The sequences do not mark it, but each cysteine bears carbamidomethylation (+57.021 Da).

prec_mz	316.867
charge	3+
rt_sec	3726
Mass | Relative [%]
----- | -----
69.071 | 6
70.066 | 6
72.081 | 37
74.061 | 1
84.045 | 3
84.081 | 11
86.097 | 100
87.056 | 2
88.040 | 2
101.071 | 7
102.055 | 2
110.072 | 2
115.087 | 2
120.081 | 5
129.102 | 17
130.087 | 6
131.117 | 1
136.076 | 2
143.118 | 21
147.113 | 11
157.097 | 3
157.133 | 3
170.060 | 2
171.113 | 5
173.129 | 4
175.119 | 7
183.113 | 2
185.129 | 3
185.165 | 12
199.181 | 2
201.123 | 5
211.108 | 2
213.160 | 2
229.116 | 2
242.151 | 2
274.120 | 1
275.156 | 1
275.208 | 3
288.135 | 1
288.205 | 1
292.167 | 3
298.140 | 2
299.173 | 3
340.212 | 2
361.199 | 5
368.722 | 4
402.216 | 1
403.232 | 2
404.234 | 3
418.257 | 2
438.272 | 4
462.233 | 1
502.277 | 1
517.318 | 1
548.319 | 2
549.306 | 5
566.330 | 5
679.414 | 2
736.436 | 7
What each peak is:
  72.081 imm(V)
  74.061 y1(2+)
  84.045 imm(Q-NH3)
  84.081 imm(K-NH3)
  86.097 imm(L/I)
  101.071 imm(Q)
  129.102 y1-H2O
  130.087 y1-NH3
  136.076 imm(Y)
  143.118 internal GL-CO
  147.113 y1
  157.097 internal VG
  171.113 internal GL
  185.165 a2
  213.160 b2
  242.151 internal LQ
  275.156 y4-NH3(2+)
  275.208 y2
  292.167 internal YK
  299.173 internal GLQ
  340.212 y5(2+)
  368.722 y6(2+)
  418.257 y7(2+)
  438.272 y3
  462.233 internal GLQY
  548.319 y4-H2O
  549.306 y4-NH3
  566.330 y4
  679.414 y5
  736.436 y6
Assignment: IVGLQYKK - confident, 99%
Modifications: none; Calculated mass: 947.5804 Da; Share of listed intensity explained: 79%; Cleavages seen: 7 of 7; Neutral mass: 947.579 Da; Residues whose order the peaks leave open: none

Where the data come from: Sample: Homo sapiens. Sample details: material: high-grade serous ovarian tumour tissue; clinical group: high-grade serous ovarian cancer. Peptides were produced with trypsin as the protease. Fragmentation type: HCD.